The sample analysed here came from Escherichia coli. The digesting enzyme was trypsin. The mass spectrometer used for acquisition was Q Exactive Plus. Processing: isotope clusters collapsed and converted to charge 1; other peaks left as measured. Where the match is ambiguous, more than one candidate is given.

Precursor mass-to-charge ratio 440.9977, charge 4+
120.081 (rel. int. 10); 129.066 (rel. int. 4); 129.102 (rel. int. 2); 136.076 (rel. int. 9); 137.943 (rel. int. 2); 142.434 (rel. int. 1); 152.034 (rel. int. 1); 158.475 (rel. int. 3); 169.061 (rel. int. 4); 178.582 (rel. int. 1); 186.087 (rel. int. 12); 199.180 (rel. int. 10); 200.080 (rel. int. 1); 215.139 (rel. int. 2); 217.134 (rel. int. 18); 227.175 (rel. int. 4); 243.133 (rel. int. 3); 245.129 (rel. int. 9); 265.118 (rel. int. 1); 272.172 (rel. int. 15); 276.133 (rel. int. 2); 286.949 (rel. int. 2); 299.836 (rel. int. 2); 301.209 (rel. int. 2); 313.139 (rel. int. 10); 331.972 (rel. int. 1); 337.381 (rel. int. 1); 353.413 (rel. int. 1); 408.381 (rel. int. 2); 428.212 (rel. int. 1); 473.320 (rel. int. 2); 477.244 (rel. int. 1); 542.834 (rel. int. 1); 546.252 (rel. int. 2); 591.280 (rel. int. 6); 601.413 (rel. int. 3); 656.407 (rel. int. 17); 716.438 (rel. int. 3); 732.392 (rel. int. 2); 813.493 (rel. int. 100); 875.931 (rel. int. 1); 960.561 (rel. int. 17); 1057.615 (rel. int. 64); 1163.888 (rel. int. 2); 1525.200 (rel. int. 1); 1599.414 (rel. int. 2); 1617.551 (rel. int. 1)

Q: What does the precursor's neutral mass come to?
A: The m/z less the proton mass (1.00728), all multiplied by 4, is 1759.962 Da.

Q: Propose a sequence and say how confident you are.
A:
1. GQIEYIPFPDKLKGR [99%]

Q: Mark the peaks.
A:
  120.081 imm. F
  136.076 imm. Y
  169.061 b2-NH3
  186.087 b2
  215.139 internal-IE-CO
  217.134 internal-PF-CO
  243.133 internal-IE
  245.129 internal-PF
  301.209 y5 2+
  428.212 b4
  473.320 y4
  591.280 b5
  601.413 y5
  716.438 y6
  813.493 y7
  960.561 y8
  1057.615 y9

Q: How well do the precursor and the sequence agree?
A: Against the calculated m/z of 440.9978, the error is -0.2 ppm.

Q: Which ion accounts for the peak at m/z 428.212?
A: The peak at m/z 428.212 belongs to b4, i.e. the first 4 residues (GQIE), charge 1+.

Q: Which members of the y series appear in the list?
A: y4, y5, y6, y7, y8 and y9.

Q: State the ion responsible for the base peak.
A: m/z 813.493 is identified as y7, representing the last 7 residues (PDKLKGR), charge 1+.